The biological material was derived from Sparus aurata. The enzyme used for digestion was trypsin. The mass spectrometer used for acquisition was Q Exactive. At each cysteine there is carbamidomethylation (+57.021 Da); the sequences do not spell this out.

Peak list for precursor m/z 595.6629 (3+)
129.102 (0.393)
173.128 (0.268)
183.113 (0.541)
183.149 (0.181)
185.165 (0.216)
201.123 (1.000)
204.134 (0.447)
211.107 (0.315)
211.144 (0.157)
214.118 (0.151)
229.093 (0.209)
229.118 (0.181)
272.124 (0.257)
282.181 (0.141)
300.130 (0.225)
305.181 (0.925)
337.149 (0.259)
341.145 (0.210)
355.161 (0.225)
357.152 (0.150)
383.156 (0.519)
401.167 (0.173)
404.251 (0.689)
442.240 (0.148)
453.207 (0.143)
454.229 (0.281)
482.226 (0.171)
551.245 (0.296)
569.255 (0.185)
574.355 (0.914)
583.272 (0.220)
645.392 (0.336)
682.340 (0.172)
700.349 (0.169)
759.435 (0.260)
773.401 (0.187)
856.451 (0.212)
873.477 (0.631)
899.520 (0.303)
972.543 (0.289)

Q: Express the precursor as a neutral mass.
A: Taking the proton mass 1.00728 off the m/z and then multiplying by 3 gives 1783.967 Da.

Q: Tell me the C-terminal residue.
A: It is lysine (K).

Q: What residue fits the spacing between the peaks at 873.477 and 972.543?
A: A difference of 99.066 is observed; it matches valine (V), residue mass 99.068.

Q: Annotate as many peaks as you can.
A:
y2: 204.134
y3: 305.181
y4: 404.251
y6: 574.355
y7: 645.392
y8: 759.435
y9: 873.477
y10: 972.543
b2: 229.118
b4: 401.167
b7: 700.349
y1-H2O: 129.102
y9-NH3: 856.451
b2-H2O: 211.107
b4-H2O: 383.156
b5-H2O: 482.226
b6-H2O: 569.255
b7-H2O: 682.340
a2: 201.123
internal VN: 214.118
internal NN: 229.093
internal VGD: 272.124
internal NNA: 300.130
internal NNAG: 357.152

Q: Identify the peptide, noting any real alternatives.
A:
  EVGDVSILVNNAGIVTGK (prob. 0.99)